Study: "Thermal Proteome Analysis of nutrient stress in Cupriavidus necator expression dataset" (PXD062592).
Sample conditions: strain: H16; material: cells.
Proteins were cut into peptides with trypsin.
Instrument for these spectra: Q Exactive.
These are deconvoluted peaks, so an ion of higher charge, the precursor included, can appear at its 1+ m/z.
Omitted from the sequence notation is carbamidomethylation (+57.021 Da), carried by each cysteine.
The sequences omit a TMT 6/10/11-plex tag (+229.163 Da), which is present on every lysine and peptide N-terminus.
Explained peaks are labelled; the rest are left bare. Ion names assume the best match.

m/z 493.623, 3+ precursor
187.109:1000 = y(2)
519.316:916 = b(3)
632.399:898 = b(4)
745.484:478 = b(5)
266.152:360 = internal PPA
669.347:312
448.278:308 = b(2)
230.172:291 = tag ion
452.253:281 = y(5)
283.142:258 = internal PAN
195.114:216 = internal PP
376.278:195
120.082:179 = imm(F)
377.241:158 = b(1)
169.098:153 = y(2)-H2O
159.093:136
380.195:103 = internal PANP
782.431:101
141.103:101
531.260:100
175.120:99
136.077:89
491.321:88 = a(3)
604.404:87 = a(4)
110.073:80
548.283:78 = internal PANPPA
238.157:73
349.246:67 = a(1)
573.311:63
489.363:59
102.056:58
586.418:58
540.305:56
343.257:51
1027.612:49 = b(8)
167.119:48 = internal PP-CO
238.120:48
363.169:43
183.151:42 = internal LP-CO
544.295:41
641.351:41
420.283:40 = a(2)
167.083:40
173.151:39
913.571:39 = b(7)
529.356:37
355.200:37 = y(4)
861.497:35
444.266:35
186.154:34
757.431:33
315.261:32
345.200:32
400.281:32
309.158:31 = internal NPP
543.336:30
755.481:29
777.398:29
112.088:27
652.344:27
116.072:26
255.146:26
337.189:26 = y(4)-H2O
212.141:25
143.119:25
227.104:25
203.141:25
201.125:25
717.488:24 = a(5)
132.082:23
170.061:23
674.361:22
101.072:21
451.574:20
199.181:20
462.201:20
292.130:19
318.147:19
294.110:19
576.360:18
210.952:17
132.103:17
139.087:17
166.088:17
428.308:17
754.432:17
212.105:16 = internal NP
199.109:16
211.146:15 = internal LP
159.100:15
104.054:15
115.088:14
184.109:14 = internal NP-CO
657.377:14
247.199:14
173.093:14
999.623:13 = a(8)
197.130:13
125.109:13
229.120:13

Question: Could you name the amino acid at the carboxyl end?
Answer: Alanine [A].

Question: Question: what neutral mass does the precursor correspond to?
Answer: 1477.847 Da, where the mass equals 3 times (m/z − 1.00728).

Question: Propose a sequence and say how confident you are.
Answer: FAALLPANPPAPA (0.99)

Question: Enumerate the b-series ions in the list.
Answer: b1, b2, b3, b4, b5, b7 and b8.

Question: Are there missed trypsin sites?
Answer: None were missed.

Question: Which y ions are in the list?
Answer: y2, y4 and y5.